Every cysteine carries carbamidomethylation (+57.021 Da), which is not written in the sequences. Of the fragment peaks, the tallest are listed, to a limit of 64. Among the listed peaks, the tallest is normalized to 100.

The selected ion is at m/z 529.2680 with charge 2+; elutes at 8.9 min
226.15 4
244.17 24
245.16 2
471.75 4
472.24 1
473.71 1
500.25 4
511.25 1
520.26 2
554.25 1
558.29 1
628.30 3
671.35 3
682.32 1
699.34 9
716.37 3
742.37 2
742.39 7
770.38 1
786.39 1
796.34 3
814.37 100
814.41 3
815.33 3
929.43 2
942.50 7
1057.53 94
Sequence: DRVEAGADPK, probability 0.99
Modifications: none | Molecular formula: C43H72N14O17 | Calculated monoisotopic mass: 1056.5200 Da | Mass error: +1.4 ppm | Bonds covered: 5 of 9 | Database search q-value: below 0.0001 | Species: Caulobacter vibrioides | Precursor neutral mass: 1056.521 Da | Residues whose order the peaks leave open: R2-E4, A5-G6, P9-K10
Ion assignments:
| m/z | ion |
|---|---|
| 226.15 | y2-H2O |
| 244.17 | y2 |
| 471.75 | y9 2+ |
| 500.25 | b4 |
| 520.26 | p-H2O 2+ |
| 554.25 | b5-NH3 |
| 558.29 | y6 |
| 628.30 | b6 |
| 671.35 | a7 |
| 699.34 | b7 |
| 814.37 | b8 |
| 942.50 | y9 |
| 1057.53 | p |

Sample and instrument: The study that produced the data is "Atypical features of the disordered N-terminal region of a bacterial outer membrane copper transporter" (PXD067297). Taxonomy: Caulobacter vibrioides NA1000. The sample: strain: NA1000; medium: PYE. Digestion protease: trypsin. Measurements were performed with timsTOF Pro as the instrument.